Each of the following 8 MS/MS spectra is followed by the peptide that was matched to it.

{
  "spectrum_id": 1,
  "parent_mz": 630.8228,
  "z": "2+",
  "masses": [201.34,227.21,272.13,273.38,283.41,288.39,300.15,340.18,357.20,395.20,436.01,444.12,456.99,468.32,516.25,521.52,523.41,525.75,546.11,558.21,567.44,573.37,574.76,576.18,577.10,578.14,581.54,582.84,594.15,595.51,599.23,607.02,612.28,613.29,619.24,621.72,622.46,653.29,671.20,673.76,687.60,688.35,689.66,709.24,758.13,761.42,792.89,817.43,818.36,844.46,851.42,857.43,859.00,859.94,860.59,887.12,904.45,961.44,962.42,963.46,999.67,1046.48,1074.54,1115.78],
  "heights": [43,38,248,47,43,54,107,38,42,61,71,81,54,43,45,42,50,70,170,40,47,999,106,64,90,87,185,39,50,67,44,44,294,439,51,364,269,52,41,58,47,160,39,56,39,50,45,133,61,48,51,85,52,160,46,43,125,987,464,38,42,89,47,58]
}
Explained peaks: 272.13 [a2]; 300.15 [b2]; 357.20 [b3]; 444.12 [b4]; 573.37 [y4]; 621.72 [p-18(2+)]; 688.35 [y5]; 817.43 [y6]; 818.36 [y6 13C]; 904.45 [y7]; 961.44 [y8]; 962.42 [y8 13C]; 1074.54 [y9]
Call: WLGSEDWVLR (confidence 99%)
Protein match: Alpha-1,4 glucan phosphorylase (KP509_11G073600, A0A8T2TR40)

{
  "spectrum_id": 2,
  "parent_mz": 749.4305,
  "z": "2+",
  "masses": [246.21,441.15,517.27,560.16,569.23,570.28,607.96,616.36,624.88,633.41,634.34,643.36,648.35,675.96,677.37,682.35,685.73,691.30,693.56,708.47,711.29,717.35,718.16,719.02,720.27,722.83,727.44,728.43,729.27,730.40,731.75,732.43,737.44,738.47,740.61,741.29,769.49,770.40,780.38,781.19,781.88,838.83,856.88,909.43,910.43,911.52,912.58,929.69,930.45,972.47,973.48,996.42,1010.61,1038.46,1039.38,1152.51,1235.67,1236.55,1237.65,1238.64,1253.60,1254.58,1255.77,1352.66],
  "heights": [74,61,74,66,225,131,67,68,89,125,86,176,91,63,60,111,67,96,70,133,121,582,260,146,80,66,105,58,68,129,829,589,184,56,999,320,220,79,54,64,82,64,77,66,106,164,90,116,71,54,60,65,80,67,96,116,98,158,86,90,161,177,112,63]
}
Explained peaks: 517.27 [a6]; 569.23 [y5]; 616.36 [b7]; 643.36 [y13(2+)]; 682.35 [y6]; 711.29 [b8-18]; 729.27 [b8]; 740.61 [p-18(2+)]; 741.29 [p-17(2+)]; 769.49 [y7]; 770.40 [y7 13C]; 911.52 [b10-18]; 912.58 [b10-18 13C]; 929.69 [b10]; 1010.61 [y10]; 1236.55 [b13-18]; 1237.65 [b13-18 13C]; 1254.58 [b13]; 1255.77 [b13 13C]
Call: IVSSTGALSLPEVPK (confidence 99%)
Protein match: Dihydrolipoyl dehydrogenase (KP509_15G030200, A0A8T2T6V8)

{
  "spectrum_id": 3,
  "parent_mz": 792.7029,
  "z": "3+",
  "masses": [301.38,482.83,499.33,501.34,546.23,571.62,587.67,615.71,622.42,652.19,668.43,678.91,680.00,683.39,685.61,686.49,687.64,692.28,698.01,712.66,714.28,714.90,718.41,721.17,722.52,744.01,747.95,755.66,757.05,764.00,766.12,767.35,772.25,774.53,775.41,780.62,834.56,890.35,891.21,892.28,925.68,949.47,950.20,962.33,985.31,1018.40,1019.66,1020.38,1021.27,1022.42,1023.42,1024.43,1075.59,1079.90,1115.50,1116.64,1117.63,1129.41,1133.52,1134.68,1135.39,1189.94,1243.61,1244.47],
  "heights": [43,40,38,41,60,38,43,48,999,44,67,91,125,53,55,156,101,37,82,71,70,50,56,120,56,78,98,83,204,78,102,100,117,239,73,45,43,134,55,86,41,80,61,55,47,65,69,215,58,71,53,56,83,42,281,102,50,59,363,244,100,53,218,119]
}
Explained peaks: 622.42 [y13(2+)]; 678.91 [y14(2+)]; 680.00 [b15(2+)]; 714.28 [y15(2+)]; 718.41 [y6]; 744.01 [b17(2+)]; 772.25 [b18(2+)]; 890.35 [y8]; 891.21 [y8 13C]; 949.47 [b10]; 1018.40 [y10]; 1020.38 [b11]; 1021.27 [b11 13C]; 1075.59 [y11]; 1115.50 [b24(2+) or b12-18]; 1133.52 [b12]; 1134.68 [b12 13C]; 1243.61 [y13]; 1244.47 [y13 13C]
Call: GGSQGYDNAVAIPAGGAGDEEELAK (confidence 90%)
Protein match: 33 kDa subunit of oxygen evolving system of photosystem II (KP509_13G017600, A0A8T2TH01)

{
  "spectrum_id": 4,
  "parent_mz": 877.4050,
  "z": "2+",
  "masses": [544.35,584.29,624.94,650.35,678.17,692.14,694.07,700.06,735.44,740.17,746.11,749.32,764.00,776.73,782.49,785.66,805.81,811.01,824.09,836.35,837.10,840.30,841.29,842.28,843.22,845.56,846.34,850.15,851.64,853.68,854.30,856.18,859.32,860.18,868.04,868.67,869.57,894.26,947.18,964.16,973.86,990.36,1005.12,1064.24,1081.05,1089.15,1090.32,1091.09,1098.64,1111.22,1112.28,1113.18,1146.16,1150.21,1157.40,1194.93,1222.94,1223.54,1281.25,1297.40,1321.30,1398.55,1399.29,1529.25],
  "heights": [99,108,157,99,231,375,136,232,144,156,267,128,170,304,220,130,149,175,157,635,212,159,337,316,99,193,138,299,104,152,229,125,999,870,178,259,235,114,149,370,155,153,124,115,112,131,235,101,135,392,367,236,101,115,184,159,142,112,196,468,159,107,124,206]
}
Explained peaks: 544.35 [b5]; 692.14 [y7]; 836.35 [y9]; 964.16 [y10]; 1111.22 [y11]; 1297.40 [y13]; 1321.30 [b13]; 1398.55 [y14]
Call: LLETSVM(+15.99)QGSSGDNSGR (confidence 99%)
Protein match: Uncharacterized protein (KP509_13G039000, A0A8T2TF35)

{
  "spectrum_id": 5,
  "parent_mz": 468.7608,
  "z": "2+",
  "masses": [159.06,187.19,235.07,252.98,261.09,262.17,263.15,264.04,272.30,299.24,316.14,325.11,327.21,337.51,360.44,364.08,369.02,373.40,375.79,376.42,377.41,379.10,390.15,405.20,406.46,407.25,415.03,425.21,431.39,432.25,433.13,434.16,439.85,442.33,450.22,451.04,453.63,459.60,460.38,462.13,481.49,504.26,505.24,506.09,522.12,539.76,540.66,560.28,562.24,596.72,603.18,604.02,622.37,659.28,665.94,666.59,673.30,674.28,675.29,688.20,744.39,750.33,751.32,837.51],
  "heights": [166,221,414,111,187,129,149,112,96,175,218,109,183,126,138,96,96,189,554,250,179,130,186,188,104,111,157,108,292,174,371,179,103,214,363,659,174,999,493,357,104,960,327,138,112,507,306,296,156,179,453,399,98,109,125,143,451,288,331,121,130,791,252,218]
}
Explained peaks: 159.06 [a2]; 187.19 [b2]; 316.14 [b3-18]; 375.79 [y6(2+)]; 433.13 [b4]; 459.60 [p-18(2+)]; 504.26 [y4]; 505.24 [y4 13C]; 562.24 [b5]; 603.18 [y5]; 675.29 [b6]; 744.39 [b7-18]; 750.33 [y6]; 751.32 [y6 13C]; 837.51 [y7]
Call: VSFVELSR (confidence 99%)
Protein match: Peptidase S49 domain-containing protein (KP509_37G010400, A0A8T2Q687)

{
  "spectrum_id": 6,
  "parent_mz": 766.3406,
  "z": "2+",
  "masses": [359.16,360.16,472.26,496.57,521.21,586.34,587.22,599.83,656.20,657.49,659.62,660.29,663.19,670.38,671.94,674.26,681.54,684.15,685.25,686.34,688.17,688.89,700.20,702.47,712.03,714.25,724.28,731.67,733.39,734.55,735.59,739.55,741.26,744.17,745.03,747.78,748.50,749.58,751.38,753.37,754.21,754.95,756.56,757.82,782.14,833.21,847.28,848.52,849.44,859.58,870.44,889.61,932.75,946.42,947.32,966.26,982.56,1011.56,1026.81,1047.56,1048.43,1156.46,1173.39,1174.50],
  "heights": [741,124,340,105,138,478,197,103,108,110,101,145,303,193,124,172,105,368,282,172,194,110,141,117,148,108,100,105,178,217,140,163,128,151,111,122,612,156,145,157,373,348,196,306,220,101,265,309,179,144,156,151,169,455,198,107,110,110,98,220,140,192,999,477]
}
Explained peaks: 359.16 [y3]; 360.16 [y3 13C]; 472.26 [y4]; 521.21 [b4]; 586.34 [y5]; 587.22 [y5 13C]; 656.20 [a5]; 671.94 [y11(2+)]; 684.15 [b5]; 847.28 [b6]; 848.52 [y7]; 849.44 [y7 13C]; 946.42 [b7]; 947.32 [b7 13C]; 1011.56 [y8]; 1156.46 [b9-17]; 1173.39 [b9]; 1174.50 [b9 13C]
Call: (+42.01)-M(+15.99)ESDYYVNLPSR (confidence 99%)
Protein match: Uncharacterized protein (KP509_12G047400, A0A8T2TIV1)

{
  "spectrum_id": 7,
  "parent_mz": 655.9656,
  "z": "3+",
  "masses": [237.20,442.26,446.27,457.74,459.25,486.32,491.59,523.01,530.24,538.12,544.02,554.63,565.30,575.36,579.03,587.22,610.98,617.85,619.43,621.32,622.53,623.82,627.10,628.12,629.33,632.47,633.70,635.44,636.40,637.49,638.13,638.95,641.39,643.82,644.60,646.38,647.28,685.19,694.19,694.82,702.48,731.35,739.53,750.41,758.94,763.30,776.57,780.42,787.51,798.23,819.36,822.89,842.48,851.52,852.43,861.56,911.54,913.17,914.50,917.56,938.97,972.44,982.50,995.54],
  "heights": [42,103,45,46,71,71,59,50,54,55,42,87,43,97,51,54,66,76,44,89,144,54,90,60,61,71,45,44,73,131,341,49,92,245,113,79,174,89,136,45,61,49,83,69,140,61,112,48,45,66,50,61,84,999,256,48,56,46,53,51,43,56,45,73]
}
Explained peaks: 237.20 [a2]; 486.32 [y9(2+)]; 575.36 [b11(2+)]; 622.53 [y17(3+)]; 694.19 [y13(2+)]; 702.48 [y6]; 758.94 [y14(2+)]; 822.89 [y15(2+)]; 842.48 [y16-18(2+)]; 851.52 [y16(2+)]; 914.50 [y8]; 995.54 [b9]
Call: TYGQEVDSDGPDLSAHFK (confidence 99%)
Protein match: chorismate mutase (KP509_21G045300, A0A8T2SBE9)

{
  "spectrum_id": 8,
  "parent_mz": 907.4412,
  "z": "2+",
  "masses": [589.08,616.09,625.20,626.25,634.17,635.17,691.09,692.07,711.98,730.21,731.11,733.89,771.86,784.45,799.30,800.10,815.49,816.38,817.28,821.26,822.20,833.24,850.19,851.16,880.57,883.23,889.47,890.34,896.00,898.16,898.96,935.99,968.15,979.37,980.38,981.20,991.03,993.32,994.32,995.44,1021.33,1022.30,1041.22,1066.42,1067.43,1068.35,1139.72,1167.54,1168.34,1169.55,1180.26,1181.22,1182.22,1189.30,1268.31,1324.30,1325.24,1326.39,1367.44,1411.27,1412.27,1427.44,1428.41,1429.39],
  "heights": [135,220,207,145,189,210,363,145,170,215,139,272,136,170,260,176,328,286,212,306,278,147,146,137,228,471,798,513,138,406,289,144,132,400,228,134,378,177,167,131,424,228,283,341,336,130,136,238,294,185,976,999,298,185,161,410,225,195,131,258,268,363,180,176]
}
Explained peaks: 616.09 [b7-18]; 625.20 [y5]; 634.17 [b7]; 815.49 [y15(2+)]; 821.26 [y7]; 898.16 [p-18(2+)]; 993.32 [b10]; 1180.26 [y10]; 1189.30 [b12]; 1324.30 [y12]; 1325.24 [y12 13C]; 1411.27 [y13]; 1412.27 [y13 13C]
Call: AIFASGSPFDPVTYEGR (confidence 99%)
Protein match: Malic enzyme (KP509_11G055800, A0A8T2TSS9)

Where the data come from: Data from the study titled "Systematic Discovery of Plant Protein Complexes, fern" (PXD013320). Source species: Ceratopteris richardii. Proteolytic enzyme: trypsin. Instrument of acquisition: Orbitrap Fusion. Low-resolution MS/MS; allow 0.5 m/z on fragment masses.